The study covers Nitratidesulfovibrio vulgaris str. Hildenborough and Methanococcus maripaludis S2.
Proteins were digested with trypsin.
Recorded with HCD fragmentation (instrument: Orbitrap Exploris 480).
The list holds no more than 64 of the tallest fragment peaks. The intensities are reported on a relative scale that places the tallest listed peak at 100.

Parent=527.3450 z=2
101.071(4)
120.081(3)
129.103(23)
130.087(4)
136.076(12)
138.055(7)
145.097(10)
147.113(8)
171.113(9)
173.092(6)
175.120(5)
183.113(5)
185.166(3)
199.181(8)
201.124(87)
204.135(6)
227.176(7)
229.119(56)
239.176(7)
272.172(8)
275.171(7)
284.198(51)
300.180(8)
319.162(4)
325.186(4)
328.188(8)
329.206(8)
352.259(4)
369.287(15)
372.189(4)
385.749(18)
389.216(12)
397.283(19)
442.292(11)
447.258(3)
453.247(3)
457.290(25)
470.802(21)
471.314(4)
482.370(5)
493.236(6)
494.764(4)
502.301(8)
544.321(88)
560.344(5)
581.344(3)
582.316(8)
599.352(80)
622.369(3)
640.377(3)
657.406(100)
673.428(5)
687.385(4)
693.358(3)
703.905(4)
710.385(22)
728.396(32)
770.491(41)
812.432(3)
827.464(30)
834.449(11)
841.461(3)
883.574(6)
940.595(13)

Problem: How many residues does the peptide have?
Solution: Length: 10 residues.

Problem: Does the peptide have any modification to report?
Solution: No.

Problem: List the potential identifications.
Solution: LGLLLSGKPR (prob. 0.99)

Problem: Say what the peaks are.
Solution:
175.120  y1
272.172  y2
457.290  y4
544.321  y5
657.406  y6
329.206  y6(2+)
770.491  y7
385.749  y7(2+)
883.574  y8
442.292  y8(2+)
940.595  y9
470.802  y9(2+)
171.113  b2
284.198  b3
397.283  b4
640.377  y6-17
369.287  a4
183.113  internal-LS-18
199.181  internal-LL-28
201.124  internal-LS
227.176  internal-LL
Probable second peptide in the scan: DLVEPLNGAK [z=2] - y1 147.113, b2 229.119, y3 275.171, b3 328.188, y4 389.216, y5 502.301, y6 599.352, y7 728.396, y8 827.464